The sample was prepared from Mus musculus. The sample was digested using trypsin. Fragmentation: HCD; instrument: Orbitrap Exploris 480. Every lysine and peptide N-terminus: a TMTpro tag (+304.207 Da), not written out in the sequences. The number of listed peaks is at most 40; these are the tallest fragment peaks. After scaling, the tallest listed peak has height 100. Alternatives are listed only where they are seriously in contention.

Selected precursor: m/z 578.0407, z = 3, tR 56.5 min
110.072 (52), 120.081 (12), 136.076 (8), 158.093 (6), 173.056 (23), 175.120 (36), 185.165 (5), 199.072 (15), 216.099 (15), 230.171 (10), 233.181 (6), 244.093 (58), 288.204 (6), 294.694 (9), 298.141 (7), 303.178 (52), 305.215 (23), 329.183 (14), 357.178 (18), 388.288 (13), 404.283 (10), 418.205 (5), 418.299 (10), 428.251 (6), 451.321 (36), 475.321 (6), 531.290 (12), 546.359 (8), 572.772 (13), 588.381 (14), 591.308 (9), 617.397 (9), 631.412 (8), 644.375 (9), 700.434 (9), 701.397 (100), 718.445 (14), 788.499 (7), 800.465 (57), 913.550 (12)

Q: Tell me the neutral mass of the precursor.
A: 1731.100 Da = 3 × (m/z − 1.00728).

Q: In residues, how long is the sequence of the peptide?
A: 11 residues in total.

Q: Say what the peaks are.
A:
| m/z | ion |
|---|---|
| 110.072 | imm H |
| 451.321 | y1+ |
| 305.215 | whole tag |
| 588.381 | y2+ |
| 718.445 | b5+ |
| 404.283 | b1+ |
| 617.397 | b4+ |
| 294.694 | y2++ |
| 700.434 | b5-H2O+ |
| 546.359 | b3+ |
| 788.499 | y4+ |
| 475.321 | b2+ |

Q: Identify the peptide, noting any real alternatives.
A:
  VAAATLLSLHK (confidence 99%)